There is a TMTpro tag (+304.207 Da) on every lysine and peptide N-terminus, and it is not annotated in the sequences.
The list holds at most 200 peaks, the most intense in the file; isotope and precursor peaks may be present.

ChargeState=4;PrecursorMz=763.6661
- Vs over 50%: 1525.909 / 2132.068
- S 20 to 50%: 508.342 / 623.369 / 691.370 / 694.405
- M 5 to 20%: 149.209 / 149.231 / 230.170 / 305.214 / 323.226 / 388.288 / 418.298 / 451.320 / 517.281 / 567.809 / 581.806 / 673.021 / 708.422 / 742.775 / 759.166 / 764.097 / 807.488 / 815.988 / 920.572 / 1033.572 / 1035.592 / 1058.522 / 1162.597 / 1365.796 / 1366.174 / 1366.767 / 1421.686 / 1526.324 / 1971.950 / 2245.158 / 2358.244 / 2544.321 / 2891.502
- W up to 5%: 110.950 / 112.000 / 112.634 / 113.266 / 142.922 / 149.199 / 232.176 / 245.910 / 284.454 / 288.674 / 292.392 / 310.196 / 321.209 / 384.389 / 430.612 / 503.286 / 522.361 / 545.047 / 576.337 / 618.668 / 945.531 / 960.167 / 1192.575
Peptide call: RDDQTLESGDKYDIIADGK
Chance of being right: 0.99
Next best: -
Modified residues: only the fixed ones; Molecular formula: C113[13C]21H218N28[15N]6O45; Backbone bonds with an ion: 13 of 18; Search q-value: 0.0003; Residues whose order the peaks leave open: R1-D2, Q4-L6, S8-D10
Labelled peaks: {"451.320": "y_1", "508.342": "y_2", "623.369": "y_3", "694.405": "y_4", "807.488": "y_5", "920.572": "y_6", "1035.592": "y_7", "815.988": "y_9++", "945.531": "y_12++", "576.337": "b_2", "288.674": "b_2++", "691.370": "b_3", "1033.572": "b_6", "517.281": "b_6++", "1162.597": "b_7", "581.806": "b_7++", "1421.686": "b_10", "618.668": "b_11+++", "673.021": "b_12+++", "2132.068": "b_13", "2245.158": "b_14", "2358.244": "b_15", "2544.321": "b_17", "759.166": "precursor-H2O++++", "1526.324": "precursor++", "305.214": "tag ion"}

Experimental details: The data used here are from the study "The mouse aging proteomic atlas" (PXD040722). The sample analysed here came from Mus musculus. Conditions of this sample: strain: C57BL/6J; genotype: wild type; mixed in run: ages 6, 15, 24 and 30 months. Protein digestion was performed with trypsin. What were the spectra measured on? Orbitrap Fusion Lumos.